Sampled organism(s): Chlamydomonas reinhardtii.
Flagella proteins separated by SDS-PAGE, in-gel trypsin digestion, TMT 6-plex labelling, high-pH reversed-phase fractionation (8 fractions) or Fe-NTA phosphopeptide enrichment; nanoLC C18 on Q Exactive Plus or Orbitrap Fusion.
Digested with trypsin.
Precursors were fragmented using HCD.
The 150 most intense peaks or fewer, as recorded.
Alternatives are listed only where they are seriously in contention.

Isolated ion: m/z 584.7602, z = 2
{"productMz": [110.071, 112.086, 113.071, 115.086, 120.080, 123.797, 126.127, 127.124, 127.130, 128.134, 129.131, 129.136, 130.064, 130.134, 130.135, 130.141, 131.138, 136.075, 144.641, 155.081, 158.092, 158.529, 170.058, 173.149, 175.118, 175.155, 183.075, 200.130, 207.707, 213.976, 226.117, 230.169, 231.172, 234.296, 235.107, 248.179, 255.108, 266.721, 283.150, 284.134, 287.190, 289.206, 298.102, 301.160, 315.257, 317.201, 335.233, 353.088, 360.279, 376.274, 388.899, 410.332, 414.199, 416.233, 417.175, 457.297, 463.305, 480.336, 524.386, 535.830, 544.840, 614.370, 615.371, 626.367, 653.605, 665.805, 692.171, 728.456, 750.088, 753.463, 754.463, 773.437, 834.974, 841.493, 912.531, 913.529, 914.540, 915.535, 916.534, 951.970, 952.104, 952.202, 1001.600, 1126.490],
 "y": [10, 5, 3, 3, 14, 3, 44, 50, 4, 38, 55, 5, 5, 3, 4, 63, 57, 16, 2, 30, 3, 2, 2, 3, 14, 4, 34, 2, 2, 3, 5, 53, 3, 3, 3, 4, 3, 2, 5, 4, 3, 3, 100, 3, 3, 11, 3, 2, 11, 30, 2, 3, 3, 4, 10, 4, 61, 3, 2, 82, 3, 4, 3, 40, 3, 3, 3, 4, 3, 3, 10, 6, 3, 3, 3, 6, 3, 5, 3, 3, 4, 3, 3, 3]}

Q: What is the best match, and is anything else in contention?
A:
* (ac)-S(ph)ADFYSK(tmt)	0.99

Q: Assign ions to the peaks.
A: Imm-F at 120.080; reporter ion at 126.127; reporter ion at 127.124; reporter ion at 127.130; reporter ion at 128.134; reporter ion at 129.131; reporter ion at 129.136; reporter ion at 130.134; reporter ion at 130.135; reporter ion at 130.141; reporter ion at 131.138; Imm-Y at 136.075; b2-H3PO4+ at 183.075; intact tag at 230.169; intact tag 13C at 231.172; b3-H3PO4+ at 298.102; y1+ at 376.274; y2+ at 463.305; y3+ at 626.367; y4+ at 773.437

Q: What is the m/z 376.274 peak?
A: m/z 376.274: y1+, the last residue (K), charge 1+.

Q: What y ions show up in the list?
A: y1, y2, y3 and y4.

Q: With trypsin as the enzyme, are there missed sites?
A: None.

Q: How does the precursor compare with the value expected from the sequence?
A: The calculated m/z comes out at 584.7599, for an error of +0.5 ppm.